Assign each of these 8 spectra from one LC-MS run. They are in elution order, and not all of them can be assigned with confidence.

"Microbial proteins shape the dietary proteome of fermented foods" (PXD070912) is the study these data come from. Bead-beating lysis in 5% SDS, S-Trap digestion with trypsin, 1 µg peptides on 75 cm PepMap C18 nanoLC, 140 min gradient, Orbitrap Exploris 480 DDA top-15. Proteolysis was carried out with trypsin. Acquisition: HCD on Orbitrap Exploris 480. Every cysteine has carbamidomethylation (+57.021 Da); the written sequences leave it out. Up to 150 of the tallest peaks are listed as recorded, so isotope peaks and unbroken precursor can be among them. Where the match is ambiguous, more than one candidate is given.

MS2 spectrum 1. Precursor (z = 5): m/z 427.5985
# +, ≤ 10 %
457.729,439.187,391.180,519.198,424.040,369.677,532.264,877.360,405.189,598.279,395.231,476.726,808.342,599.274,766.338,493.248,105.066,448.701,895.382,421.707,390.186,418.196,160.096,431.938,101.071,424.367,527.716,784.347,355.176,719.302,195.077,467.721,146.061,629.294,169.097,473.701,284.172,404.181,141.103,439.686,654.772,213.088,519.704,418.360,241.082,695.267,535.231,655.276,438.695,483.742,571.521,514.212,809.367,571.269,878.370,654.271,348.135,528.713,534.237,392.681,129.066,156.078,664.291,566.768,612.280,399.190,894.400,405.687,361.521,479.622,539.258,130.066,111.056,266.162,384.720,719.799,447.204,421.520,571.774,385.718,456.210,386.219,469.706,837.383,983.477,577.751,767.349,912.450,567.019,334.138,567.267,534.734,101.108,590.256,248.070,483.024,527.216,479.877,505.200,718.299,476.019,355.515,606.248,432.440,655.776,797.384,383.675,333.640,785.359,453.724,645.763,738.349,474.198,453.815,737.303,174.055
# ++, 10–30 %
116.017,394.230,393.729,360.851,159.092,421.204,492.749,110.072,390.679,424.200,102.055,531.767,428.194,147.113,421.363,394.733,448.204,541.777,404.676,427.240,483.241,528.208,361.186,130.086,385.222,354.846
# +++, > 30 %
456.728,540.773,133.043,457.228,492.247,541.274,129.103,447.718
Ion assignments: {"147.113": "y1 +K", "284.172": "y2 +H", "598.279": "y5 +PGC", "421.204": "y7 2+ +SR", "912.450": "y8 +A", "456.728": "y8 2+", "983.477": "y9 +A", "492.247": "y9 2+", "540.773": "y10 2+ +P", "360.851": "y10 3+", "534.237": "b5", "404.181": "b7 2+ +CL", "894.400": "b8 +S", "527.716": "b9 2+ +C", "129.103": "y1-H2O", "130.086": "y1-NH3", "266.162": "y2-H2O", "447.718": "y8-H2O 2+", "483.241": "y9-H2O 2+", "531.767": "y10-H2O 2+", "612.280": "y11-NH3 2+", "877.360": "b8-NH3", "438.695": "b8-H2O 2+", "439.187": "b8-NH3 2+", "519.198": "b9-NH3 2+", "141.103": "int PA-CO", "169.097": "int PA", "248.070": "int SC", "101.071": "imm Q", "101.108": "imm K", "110.072": "imm H", "133.043": "imm C(cam)", "361.186": "y10 3+ isotope", "361.521": "y10 3+ 2nd isotope", "421.707": "y7 2+ isotope", "439.686": "b8-NH3 2+ isotope", "457.228": "y8 2+ isotope", "457.729": "y8 2+ 2nd isotope", "483.742": "y9-H2O 2+ isotope", "492.749": "y9 2+ isotope", "493.248": "y9 2+ 2nd isotope", "519.704": "b9-NH3 2+ isotope", "532.264": "y10-H2O 2+ isotope", "541.274": "y10 2+ isotope", "541.777": "y10 2+ 2nd isotope", "878.370": "b8-NH3 isotope"}
Candidates, best first:
1) ANT(-h2o)HQCLSCPAASRPGCHK - 50%
2) ANTHQCLS(-h2o)CPAASRPGCHK - 35%

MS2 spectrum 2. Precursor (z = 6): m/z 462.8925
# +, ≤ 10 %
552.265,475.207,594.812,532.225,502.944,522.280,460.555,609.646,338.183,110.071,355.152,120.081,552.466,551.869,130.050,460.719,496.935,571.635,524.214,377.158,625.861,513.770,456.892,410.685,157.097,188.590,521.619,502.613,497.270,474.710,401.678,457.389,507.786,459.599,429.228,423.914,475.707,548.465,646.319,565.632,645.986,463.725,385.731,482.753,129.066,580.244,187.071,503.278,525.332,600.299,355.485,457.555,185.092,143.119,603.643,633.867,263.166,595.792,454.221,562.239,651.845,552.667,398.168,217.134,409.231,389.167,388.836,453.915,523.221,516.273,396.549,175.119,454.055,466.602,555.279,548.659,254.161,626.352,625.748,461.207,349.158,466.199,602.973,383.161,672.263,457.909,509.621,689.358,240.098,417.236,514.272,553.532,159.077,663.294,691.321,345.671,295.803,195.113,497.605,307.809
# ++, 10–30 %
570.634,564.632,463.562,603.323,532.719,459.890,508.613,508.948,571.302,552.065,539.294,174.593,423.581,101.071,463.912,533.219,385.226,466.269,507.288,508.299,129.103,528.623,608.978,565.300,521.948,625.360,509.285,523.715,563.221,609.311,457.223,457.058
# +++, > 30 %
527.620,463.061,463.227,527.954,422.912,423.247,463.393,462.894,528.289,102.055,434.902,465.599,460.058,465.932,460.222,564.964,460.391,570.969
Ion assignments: nothing assigned
Candidates, best first: no reliable match

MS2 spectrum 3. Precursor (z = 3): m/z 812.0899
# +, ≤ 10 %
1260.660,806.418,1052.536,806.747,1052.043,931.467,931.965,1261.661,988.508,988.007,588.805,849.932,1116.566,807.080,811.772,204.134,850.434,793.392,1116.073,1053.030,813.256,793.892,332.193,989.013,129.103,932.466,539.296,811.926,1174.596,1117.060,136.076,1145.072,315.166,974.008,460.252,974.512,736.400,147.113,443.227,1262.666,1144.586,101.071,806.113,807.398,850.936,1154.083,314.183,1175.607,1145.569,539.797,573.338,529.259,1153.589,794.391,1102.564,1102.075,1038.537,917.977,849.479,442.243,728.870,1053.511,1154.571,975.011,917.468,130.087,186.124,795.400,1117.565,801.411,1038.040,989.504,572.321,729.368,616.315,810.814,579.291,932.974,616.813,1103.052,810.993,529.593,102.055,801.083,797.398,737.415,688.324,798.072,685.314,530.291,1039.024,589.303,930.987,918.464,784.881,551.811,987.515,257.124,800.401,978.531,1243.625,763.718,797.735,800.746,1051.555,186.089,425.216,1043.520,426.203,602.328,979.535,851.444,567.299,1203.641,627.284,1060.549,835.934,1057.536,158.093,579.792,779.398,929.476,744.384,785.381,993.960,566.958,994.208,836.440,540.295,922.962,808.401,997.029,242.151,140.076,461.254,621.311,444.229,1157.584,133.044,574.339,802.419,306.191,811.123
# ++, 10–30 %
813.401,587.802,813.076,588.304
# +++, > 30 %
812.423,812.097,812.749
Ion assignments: {"147.113": "y1 +K", "204.134": "y2 +G", "332.193": "y3 +Q", "460.252": "y4 +Q", "573.338": "y5 +I", "736.400": "y6 +Y", "849.479": "y7 +I", "978.531": "y8 +E", "1203.641": "y10 +PQ", "602.328": "y10 2+", "1260.660": "y11 +G", "186.089": "b2 +NA", "306.191": "b5 2+ +LRR", "530.291": "b9 2+", "1174.596": "b10 +N(deam)", "587.802": "b10 2+", "616.315": "b11 2+ +G", "728.870": "b13 2+ +PQ", "793.392": "b14 2+ +E", "849.932": "b15 2+ +I", "931.467": "b16 2+ +Y", "988.007": "b17 2+ +I", "1052.043": "b18 2+ +Q", "1116.073": "b19 2+ +Q", "1144.586": "b20 2+ +G", "129.103": "y1-H2O", "130.087": "y1-NH3", "186.124": "y2-H2O", "314.183": "y3-H2O", "315.166": "y3-NH3", "442.243": "y4-H2O", "443.227": "y4-NH3", "1243.625": "y11-NH3", "1157.584": "b10-NH3", "579.291": "b10-NH3 2+", "784.881": "b14-NH3 2+", "922.962": "b16-NH3 2+", "1043.520": "b18-NH3 2+", "158.093": "a2", "806.418": "parent-NH3 3+", "242.151": "int IQ", "257.124": "int QQ", "101.071": "imm Q", "102.055": "imm E", "136.076": "imm Y", "444.229": "y4-NH3 isotope", "461.254": "y4 isotope", "574.339": "y5 isotope", "579.792": "b10-NH3 2+ isotope", "588.304": "b10 2+ isotope", "588.805": "b10 2+ 2nd isotope", "589.303": "b10 2+ 3rd isotope", "616.813": "b11 2+ isotope", "729.368": "b13 2+ isotope", "785.381": "b14-NH3 2+ isotope", "793.892": "b14 2+ isotope", "794.391": "b14 2+ 2nd isotope", "806.747": "parent-NH3 3+ isotope", "807.080": "parent-NH3 3+ 2nd isotope", "850.434": "b15 2+ isotope", "850.936": "b15 2+ 2nd isotope", "851.444": "b15 2+ 3rd isotope", "931.965": "b16 2+ isotope", "932.466": "b16 2+ 2nd isotope", "932.974": "b16 2+ 3rd isotope", "979.535": "y8 isotope", "988.508": "b17 2+ isotope", "989.013": "b17 2+ 2nd isotope", "1052.536": "b18 2+ isotope", "1053.030": "b18 2+ 2nd isotope", "1116.566": "b19 2+ isotope", "1117.060": "b19 2+ 2nd isotope", "1117.565": "b19 2+ 3rd isotope", "1175.607": "b10 isotope", "1261.661": "y11 isotope", "1262.666": "y11 2nd isotope"}
Candidates, best first:
1) NALRRPSYTN(deam)GPQEIYIQQGK - 98%
PTMs: deamidation on N10
Explained intensity: 36%
Bond coverage: 13 of 20

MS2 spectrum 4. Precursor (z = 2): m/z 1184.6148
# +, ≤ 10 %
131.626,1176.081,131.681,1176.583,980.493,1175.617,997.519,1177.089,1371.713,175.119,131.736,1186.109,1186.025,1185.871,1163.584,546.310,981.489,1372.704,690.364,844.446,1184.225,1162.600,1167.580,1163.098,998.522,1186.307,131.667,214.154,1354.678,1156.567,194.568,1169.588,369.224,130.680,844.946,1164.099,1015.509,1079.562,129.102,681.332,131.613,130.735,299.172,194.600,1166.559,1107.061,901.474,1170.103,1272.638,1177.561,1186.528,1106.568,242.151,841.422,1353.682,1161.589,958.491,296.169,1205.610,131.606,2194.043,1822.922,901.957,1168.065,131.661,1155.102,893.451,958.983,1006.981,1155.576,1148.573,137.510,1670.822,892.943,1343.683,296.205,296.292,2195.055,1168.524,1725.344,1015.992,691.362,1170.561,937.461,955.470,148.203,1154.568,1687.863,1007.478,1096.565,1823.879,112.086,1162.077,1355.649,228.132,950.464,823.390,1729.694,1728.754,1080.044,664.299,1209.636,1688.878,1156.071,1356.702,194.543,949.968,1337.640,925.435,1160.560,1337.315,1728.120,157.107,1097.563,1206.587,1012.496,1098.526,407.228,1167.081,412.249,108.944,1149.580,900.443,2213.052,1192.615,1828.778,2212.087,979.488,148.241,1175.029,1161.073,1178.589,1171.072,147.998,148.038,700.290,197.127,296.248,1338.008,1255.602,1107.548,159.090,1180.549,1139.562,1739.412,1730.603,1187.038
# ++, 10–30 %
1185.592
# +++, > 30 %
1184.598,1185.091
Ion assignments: {"175.119": "y1 +R", "546.310": "y4 +SQR", "997.519": "y8", "1096.565": "y9 +V", "1687.863": "y14", "844.446": "y14 2+", "901.474": "y15 2+ +N", "958.491": "y16 2+ +N", "1006.981": "y17 2+ +N(-nh3)", "228.132": "b2 +QV", "681.332": "b6", "925.435": "b8 +PF", "1012.496": "b9 +S", "1272.638": "b11 +FL", "1371.713": "b12 +V", "1822.922": "b16", "955.470": "b17 2+ +S", "157.107": "y1-H2O", "979.488": "y8-H2O", "980.493": "y8-NH3", "1079.562": "y9-NH3", "892.943": "y15-NH3 2+", "949.968": "y16-NH3 2+", "664.299": "b6-NH3", "1255.602": "b11-NH3", "1353.682": "b12-H2O", "1354.678": "b12-NH3", "1175.617": "parent-H2O 2+", "1176.081": "parent-NH3 2+", "112.086": "imm R-NH3", "844.946": "y14 2+ isotope", "893.451": "y15-NH3 2+ isotope", "950.464": "y16-NH3 2+ isotope", "981.489": "y8-NH3 isotope", "998.522": "y8 isotope", "1007.478": "y17 2+ isotope", "1097.563": "y9 isotope", "1176.583": "parent-NH3 2+ isotope", "1177.089": "parent-NH3 2+ 2nd isotope", "1688.878": "y14 isotope"}
Candidates, best first:
1) QVKN(-nh3)NNPFSFLVPPQESQRR - 35%
2) Q(-nh3)VKNNNPFSFLVPPQESQRR - 20%
3) QVKNN(-nh3)NPFSFLVPPQESQRR - 10%

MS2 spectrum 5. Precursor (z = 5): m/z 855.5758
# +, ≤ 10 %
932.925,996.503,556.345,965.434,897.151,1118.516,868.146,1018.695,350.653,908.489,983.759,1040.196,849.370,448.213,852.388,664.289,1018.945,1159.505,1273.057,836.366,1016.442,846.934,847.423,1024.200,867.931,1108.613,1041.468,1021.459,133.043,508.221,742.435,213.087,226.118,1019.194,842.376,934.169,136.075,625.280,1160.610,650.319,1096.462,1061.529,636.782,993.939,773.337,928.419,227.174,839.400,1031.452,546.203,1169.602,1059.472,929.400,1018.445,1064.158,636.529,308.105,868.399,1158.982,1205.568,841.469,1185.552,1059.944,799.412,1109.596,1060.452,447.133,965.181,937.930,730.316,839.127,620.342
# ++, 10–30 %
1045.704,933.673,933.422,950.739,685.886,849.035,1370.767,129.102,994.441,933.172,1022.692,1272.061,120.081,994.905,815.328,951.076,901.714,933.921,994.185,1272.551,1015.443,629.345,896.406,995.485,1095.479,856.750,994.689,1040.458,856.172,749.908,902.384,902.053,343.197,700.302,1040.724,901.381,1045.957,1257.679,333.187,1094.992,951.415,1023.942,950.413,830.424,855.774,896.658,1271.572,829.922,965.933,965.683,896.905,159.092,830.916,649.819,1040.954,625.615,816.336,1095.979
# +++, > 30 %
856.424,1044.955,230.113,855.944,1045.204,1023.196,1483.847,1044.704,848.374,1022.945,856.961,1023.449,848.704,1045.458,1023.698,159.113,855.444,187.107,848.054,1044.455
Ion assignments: {"333.187": "y3 +GTR", "448.213": "y4 +D", "700.302": "y6 +HD", "350.653": "y6 2+", "815.328": "y7 +D", "928.419": "y8 +I", "1015.443": "y9 +S", "508.221": "y9 2+", "1185.552": "y11 +GI", "649.819": "y12 2+ +I", "625.280": "y17 3+", "1059.472": "y19 2+ +ED", "1094.992": "y20 2+ +A", "730.316": "y20 3+", "1159.505": "y21 2+ +Q(deam)", "773.337": "y21 3+", "1272.061": "y23 2+ +PQ", "848.374": "y23 3+", "983.759": "y26 3+ +VFC", "1021.459": "y27 3+ +L", "1064.158": "y28 3+ +K", "187.107": "b2 +VS", "546.203": "b5 +DDE", "159.113": "a2", "447.133": "int SDDE", "120.081": "imm F", "133.043": "imm C(cam)", "136.075": "imm Y", "625.615": "y17 3+ isotope", "650.319": "y12 2+ isotope", "816.336": "y7 isotope", "848.704": "y23 3+ isotope", "849.035": "y23 3+ 2nd isotope", "849.370": "y23 3+ 3rd isotope", "1016.442": "y9 isotope"}
Candidates, best first:
1) VSDDEFNNYKLVFCPQQ(deam)AEDDKCGDIGISIDHDDGTR - 25%
2) VSDDEFN(deam)NYKLVFCPQQAEDDKCGDIGISIDHDDGTR - 20%
3) VSDDEFNN(deam)YKLVFCPQQAEDDKCGDIGISIDHDDGTR - 20%
4) VSDDEFNNYKLVFCPQQAEDDKCGDIGISIDHDDGTR isolated at M+1 - 10%

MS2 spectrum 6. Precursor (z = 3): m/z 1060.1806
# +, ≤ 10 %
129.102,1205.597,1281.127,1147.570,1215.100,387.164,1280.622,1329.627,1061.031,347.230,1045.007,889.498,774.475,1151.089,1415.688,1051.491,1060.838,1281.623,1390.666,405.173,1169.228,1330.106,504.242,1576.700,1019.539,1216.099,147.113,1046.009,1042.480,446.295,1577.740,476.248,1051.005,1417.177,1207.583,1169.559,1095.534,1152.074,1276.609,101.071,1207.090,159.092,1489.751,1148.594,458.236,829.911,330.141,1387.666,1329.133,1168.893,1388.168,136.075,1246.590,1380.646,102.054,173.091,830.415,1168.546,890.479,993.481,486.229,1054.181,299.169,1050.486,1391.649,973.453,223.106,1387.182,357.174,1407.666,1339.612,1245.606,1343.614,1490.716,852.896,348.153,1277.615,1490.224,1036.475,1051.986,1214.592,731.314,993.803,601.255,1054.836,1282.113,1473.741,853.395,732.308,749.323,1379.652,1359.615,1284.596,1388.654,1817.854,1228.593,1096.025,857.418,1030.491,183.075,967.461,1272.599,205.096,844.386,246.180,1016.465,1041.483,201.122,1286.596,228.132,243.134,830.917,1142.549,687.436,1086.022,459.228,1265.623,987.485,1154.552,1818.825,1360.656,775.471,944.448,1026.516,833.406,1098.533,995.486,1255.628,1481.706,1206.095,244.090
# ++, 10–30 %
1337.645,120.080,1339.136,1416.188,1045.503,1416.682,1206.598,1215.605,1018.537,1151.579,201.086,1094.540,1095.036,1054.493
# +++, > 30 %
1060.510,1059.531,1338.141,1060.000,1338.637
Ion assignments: {"147.113": "y1 +K", "246.180": "y2 +V", "347.230": "y3 +T", "446.295": "y4 +V", "687.436": "y7 +GAI", "774.475": "y8 +S", "889.498": "y9 +D", "1018.537": "y10 +E", "1147.570": "y11 +E", "1276.609": "y12 +E", "1391.649": "y13 +N(deam)", "1577.740": "y15 +GE", "1818.825": "y17 +LQ", "1045.007": "y19 2+ +RN", "1094.540": "y20 2+ +V", "1151.089": "y21 2+ +I", "1215.100": "y22 2+ +Q", "1280.622": "y23 2+ +M", "1338.141": "y24 2+ +N(deam)", "1387.666": "y25 2+ +V", "1416.188": "y26 2+ +G", "1489.751": "y27 2+ +F", "993.481": "y27 3+", "201.086": "b2 +EA", "348.153": "b3 +F", "405.173": "b4 +G", "504.242": "b5 +V", "1360.656": "b12", "1473.741": "b13 +L", "829.911": "b15 2+ +QG", "1016.465": "b18 2+ +EN(deam)E", "129.102": "y1-H2O", "844.386": "y16-H2O 2+", "1036.475": "y19-NH3 2+", "1086.022": "y20-NH3 2+", "1142.549": "y21-NH3 2+", "1206.598": "y22-NH3 2+", "1329.133": "y24-H2O 2+", "1329.627": "y24-NH3 2+", "183.075": "b2-H2O", "330.141": "b3-H2O", "387.164": "b4-H2O", "486.229": "b5-H2O", "601.255": "b6-H2O", "732.308": "b7-H2O", "973.453": "b9-H2O", "1228.593": "b11-H2O", "1343.614": "b12-NH3", "1407.666": "b26-H2O 2+", "102.054": "a1", "173.091": "a2", "476.248": "a5", "1054.181": "parent-H2O 3+", "1054.493": "parent-NH3 3+", "201.122": "int VT", "205.096": "int FG", "228.132": "int NL", "299.169": "int LQG", "101.071": "imm Q", "120.080": "imm F", "830.415": "b15 2+ isotope", "830.917": "b15 2+ 2nd isotope", "1019.539": "y10 isotope", "1045.503": "y19 2+ isotope", "1046.009": "y19 2+ 2nd isotope", "1054.836": "parent-NH3 3+ isotope", "1095.036": "y20 2+ isotope", "1095.534": "y20 2+ 2nd isotope", "1207.090": "y22-NH3 2+ isotope", "1207.583": "y22-NH3 2+ 2nd isotope", "1215.605": "y22 2+ isotope", "1216.099": "y22 2+ 2nd isotope", "1277.615": "y12 isotope", "1281.127": "y23 2+ isotope", "1281.623": "y23 2+ 2nd isotope", "1338.637": "y24 2+ isotope", "1339.136": "y24 2+ 2nd isotope", "1388.168": "y25 2+ isotope", "1416.682": "y26 2+ isotope", "1417.177": "y26 2+ 2nd isotope"}
Candidates, best first:
1) EAFGVN(deam)MQIVRNLQGEN(deam)EEEDSGAIVTVK - 55%
2) EAFGVNMQIVRNLQGEN(deam)EEEDSGAIVTVK isolated at M+1 - 20%
3) EAFGVN(deam)MQIVRNLQ(deam)GENEEEDSGAIVTVK - 10%
4) EAFGVNMQ(deam)IVRNLQGEN(deam)EEEDSGAIVTVK - 5%

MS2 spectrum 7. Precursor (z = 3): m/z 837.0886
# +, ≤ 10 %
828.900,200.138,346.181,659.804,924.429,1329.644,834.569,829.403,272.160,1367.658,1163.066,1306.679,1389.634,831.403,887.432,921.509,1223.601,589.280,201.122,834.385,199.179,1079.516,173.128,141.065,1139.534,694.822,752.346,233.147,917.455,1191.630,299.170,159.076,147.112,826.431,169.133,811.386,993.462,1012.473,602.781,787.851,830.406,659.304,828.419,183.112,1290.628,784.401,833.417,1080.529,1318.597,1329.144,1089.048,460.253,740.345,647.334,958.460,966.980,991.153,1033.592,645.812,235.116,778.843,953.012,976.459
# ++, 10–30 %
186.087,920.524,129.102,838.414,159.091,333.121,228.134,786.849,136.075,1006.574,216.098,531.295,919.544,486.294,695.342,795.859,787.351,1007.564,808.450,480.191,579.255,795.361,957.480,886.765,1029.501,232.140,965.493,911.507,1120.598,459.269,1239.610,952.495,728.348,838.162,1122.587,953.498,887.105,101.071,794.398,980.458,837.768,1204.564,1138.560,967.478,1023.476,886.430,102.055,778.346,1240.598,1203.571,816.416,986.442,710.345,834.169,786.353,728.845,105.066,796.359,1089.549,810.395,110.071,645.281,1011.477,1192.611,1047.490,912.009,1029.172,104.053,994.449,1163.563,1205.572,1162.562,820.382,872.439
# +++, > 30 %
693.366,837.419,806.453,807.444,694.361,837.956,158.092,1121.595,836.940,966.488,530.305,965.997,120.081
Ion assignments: {"232.140": "y2 +GR", "346.181": "y3 +N", "459.269": "y4 +L", "530.305": "y5 +A", "693.366": "y6 +Y", "806.453": "y7 +I", "919.544": "y8 +I", "1006.574": "y9 +S", "1121.595": "y10 +N(deam)", "1192.611": "y11 +A", "1306.679": "y12 +N", "917.455": "y16 2+", "965.997": "y17 2+ +P", "1089.048": "y19 2+ +FV", "1162.562": "y20 2+ +M(ox)", "186.087": "b2 +NA", "333.121": "b3 +M(ox)", "480.191": "b4 +F", "579.255": "b5 +V", "1203.571": "b10", "659.304": "b11 2+ +N", "694.822": "b12 2+ +A", "752.346": "b13 2+ +N(deam)", "795.859": "b14 2+ +S", "1139.534": "b20 2+", "957.480": "y17-NH3 2+", "795.361": "b7-H2O", "786.849": "b14-H2O 2+", "158.092": "a2", "831.403": "parent-NH3 3+", "173.128": "int SI-CO", "183.112": "int SI-H2O", "200.138": "int NL-CO", "201.122": "int SI", "228.134": "int NL", "299.170": "int LNA", "104.053": "imm M", "110.071": "imm H", "120.081": "imm F", "136.075": "imm Y", "659.804": "b11 2+ isotope", "787.351": "b14-H2O 2+ isotope", "787.851": "b14-H2O 2+ 2nd isotope", "796.359": "b14 2+ isotope", "1089.549": "y19 2+ isotope", "1163.066": "y20 2+ isotope", "1163.563": "y20 2+ 2nd isotope"}
Candidates, best first:
1) NAM(ox)FVPHYNLNAN(deam)SIIYALNGR - 40%
2) NAM(ox)FVPHYNLN(deam)ANSIIYALNGR - 35%
3) NAM(ox)FVPHYN(deam)LNANSIIYALNGR - 15%
4) NAM(ox)FVPHYNLNANSIIYALNGR isolated at M+1 - 5%

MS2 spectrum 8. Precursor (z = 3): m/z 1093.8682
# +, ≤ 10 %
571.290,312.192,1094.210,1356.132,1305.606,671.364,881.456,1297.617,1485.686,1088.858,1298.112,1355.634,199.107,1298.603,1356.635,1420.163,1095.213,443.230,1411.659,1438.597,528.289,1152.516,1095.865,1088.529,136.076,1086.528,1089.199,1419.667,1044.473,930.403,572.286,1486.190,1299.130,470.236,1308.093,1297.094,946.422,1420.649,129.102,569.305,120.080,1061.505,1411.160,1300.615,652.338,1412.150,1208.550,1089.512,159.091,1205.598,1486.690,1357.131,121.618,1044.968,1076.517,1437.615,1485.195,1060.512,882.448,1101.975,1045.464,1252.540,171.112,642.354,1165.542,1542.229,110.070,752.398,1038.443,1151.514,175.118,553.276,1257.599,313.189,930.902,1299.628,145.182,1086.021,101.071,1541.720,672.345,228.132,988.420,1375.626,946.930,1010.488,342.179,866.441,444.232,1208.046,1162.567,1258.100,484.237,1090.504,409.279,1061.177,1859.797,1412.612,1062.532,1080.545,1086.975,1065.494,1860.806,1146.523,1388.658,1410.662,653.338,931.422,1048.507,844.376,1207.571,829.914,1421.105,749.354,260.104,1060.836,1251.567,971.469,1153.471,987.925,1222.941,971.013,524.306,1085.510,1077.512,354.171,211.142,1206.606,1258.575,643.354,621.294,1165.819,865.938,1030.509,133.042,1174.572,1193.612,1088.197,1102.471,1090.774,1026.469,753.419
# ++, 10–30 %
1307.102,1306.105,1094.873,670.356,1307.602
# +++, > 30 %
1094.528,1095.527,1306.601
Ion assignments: {"484.237": "y4", "621.294": "y5 +H", "749.354": "y6 +Q", "1038.443": "y8 +CE", "1153.471": "y9 +N(deam)", "1252.540": "y10 +V", "1438.597": "y11 +W", "1859.797": "y15", "930.403": "y15 2+", "1207.571": "y20 2+", "1305.606": "y22 2+ +PV", "199.107": "b2 +TP", "312.192": "b3 +L", "443.230": "b4 +M", "571.290": "b5 +Q", "670.356": "b6 +V", "129.102": "y1-H2O", "1297.094": "y22-NH3 2+", "1410.662": "y24-NH3 2+", "553.276": "b5-H2O", "652.338": "b6-H2O", "1257.599": "b22-NH3 2+", "171.112": "a2", "1088.197": "parent-NH3 3+", "409.279": "int VPVL", "524.306": "int PVLVD", "569.305": "int PLMQV", "101.071": "imm Q", "110.070": "imm H", "133.042": "imm C(cam)", "136.076": "imm Y", "159.091": "imm W", "444.232": "b4 isotope", "653.338": "b6-H2O isotope", "671.364": "b6 isotope", "930.902": "y15 2+ isotope", "1088.529": "parent-NH3 3+ isotope", "1088.858": "parent-NH3 3+ 2nd isotope", "1089.199": "parent-NH3 3+ 3rd isotope", "1258.100": "b22-NH3 2+ isotope", "1411.160": "y24-NH3 2+ isotope", "1411.659": "y24-NH3 2+ 2nd isotope", "1412.150": "y24-NH3 2+ 3rd isotope", "1860.806": "y15 isotope"}
Candidates, best first:
1) TPLMQVPVLVDLNGNHLWVN(deam)CEQHYSSK - 85%
2) TPLMQVPVLVDLNGN(deam)HLWVNCEQHYSSK - 10%
PTMs: deamidation on N20
Explained intensity: 22%
Bond coverage: 14 of 27